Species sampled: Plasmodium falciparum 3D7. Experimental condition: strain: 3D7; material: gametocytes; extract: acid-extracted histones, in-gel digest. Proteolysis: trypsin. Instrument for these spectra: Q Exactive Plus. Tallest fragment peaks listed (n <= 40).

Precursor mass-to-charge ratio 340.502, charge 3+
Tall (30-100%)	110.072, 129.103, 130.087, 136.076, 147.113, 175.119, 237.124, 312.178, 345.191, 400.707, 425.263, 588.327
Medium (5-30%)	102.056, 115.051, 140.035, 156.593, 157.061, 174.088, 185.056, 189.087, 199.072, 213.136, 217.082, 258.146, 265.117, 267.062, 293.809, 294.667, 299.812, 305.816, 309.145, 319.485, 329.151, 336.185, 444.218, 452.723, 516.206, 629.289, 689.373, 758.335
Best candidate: NSETYLHR
Assignment confidence: 99%
PTMs: none; Molecular formula: C43H66N14O15; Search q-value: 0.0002; Taxon: Plasmodium falciparum; Observed mass: 1018.484 Da; Stretches of unproven order: N1-E3
Assigned peaks: 175.119: y1 | 312.178: y2 | 156.593: y2++ | 425.263: y3 | 213.136: y3++ | 588.327: y4 | 294.667: y4++ | 689.373: y5 | 345.191: y5++ | 336.185: y5-H2O++ | 400.707: y6-H2O++ | 444.218: y7-H2O++ | 185.056: b2-NH3 | 174.088: a2 | 189.087: internal SE-CO | 199.072: internal SE-H2O | 217.082: internal SE | 237.124: internal TY-CO | 265.117: internal TY | 102.056: Imm-E | 110.072: Imm-H | 136.076: Imm-Y